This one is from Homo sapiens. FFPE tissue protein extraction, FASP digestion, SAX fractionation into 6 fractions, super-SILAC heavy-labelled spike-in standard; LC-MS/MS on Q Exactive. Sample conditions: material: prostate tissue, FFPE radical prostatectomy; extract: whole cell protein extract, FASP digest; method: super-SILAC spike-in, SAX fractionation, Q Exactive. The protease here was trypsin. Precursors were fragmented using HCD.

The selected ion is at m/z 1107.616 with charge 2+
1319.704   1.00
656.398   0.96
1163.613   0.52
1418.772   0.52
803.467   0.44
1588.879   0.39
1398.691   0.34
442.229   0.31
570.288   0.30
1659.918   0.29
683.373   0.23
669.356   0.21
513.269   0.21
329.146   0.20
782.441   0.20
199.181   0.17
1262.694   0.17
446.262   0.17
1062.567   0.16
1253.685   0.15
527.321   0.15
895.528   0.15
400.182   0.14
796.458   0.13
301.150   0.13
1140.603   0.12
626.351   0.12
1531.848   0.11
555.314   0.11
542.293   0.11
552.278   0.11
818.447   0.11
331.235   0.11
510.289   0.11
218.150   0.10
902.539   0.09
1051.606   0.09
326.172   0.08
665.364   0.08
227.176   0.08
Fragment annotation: y2 +AK 218.150, y3 +L 331.235, y4 +D 446.262, y6 +PI 656.398, y7 +F 803.467, y8 +V 902.539, y9 +C[+57.0215] 1062.567, y10 +T 1163.613, y11 +V 1262.694, y12 +G 1319.704, y13 +V 1418.772, y14 +L 1531.848, y15 +G 1588.879, y16 +A 1659.918, b2 +LI 227.176, b6 555.314, b7 +A 626.351, b8 +G 683.373, b9 +L 796.458, b10 +V 895.528, b8-H2O 665.364, a2 199.181, a6 527.321, internal PID 326.172, internal N[+0.9840]GGV 329.146, internal PIDLA 510.289
Candidate: LIN[+0.9840]GGVAGLVGVTC[+57.0215]VFPIDLAK [0.99]
Modifications: deamidation on N3 and carbamidomethylation on C14
Molecular formula: C101H168N24O29S
Calculated monoisotopic mass: 2213.2130 Da
Explained intensity: 72%
Bond coverage: 15 of 21
Source protein: Mitochondrial glutamate carrier 2 (SLC25A18, Q9H1K4)
Position in protein: 12-33
Neutral mass: 2213.217 Da